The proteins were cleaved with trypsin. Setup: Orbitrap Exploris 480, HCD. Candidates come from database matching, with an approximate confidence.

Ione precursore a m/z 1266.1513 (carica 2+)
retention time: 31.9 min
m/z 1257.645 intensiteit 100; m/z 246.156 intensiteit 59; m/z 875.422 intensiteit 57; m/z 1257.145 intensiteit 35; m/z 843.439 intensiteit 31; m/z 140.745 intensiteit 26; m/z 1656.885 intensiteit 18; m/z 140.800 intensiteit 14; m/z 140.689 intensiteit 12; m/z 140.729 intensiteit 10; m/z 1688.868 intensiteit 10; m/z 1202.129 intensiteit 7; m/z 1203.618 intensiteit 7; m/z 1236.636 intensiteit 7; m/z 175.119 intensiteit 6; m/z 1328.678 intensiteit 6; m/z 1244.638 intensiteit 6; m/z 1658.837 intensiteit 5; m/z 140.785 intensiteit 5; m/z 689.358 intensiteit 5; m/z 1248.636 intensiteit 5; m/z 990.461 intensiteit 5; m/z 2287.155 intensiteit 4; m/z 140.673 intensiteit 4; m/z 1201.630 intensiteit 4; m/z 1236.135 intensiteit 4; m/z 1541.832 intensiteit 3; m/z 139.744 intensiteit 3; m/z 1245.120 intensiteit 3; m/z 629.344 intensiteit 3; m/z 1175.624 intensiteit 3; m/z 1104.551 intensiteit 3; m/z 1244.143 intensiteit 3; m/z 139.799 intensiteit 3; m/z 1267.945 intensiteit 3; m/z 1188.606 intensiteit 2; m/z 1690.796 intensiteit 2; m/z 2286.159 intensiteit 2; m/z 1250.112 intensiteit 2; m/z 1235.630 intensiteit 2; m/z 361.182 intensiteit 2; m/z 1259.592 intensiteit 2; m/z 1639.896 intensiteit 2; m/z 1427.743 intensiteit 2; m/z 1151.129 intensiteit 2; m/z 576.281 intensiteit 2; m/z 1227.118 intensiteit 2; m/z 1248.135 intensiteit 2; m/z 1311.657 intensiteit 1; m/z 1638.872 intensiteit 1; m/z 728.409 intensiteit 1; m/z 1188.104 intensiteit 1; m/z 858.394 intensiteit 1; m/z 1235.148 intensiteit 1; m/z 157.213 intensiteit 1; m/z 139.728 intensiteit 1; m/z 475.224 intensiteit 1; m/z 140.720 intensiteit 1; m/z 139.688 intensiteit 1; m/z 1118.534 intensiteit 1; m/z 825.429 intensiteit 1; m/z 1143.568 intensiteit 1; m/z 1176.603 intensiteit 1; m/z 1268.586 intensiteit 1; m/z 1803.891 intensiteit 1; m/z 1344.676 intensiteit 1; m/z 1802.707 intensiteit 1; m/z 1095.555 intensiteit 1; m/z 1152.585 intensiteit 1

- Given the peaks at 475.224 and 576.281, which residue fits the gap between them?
  The distance between the peaks is 101.057, which fits the residue mass of threonine (T), 101.048.

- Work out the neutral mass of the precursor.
  2530.288 Da, obtained as 2 × (m/z − 1.00728).

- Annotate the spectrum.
  y1 (175.119), y2 (246.156), y3 (361.182), y4 (475.224), y5 (576.281), y6 (689.358), y8 (875.422), y9 (990.461), y10 (1118.534), y12 (1328.678), y13 (1427.743), y15 (1688.868), y16 (1803.891), y19++ (1095.555), y21++ (1201.630), b5 (629.344), b6 (728.409), b7 (843.439), b9 (1104.551), b10 (1203.618), b13 (1541.832), b14 (1656.885), b20 (2286.159), b20++ (1143.568), y8-NH3 (858.394), y12-NH3 (1311.657), b7-H2O (825.429), b14-H2O (1638.872), a10 (1175.624), precursor-H2O++ (1257.145), precursor-NH3++ (1257.645), y21++ isotope (1202.129), b20 isotope (2287.155)

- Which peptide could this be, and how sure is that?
  EVLMRVDFNVPLKDGEITNDAR [99%]

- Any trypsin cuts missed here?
  Cleavage was missed after R5 and K13, for a total of 2.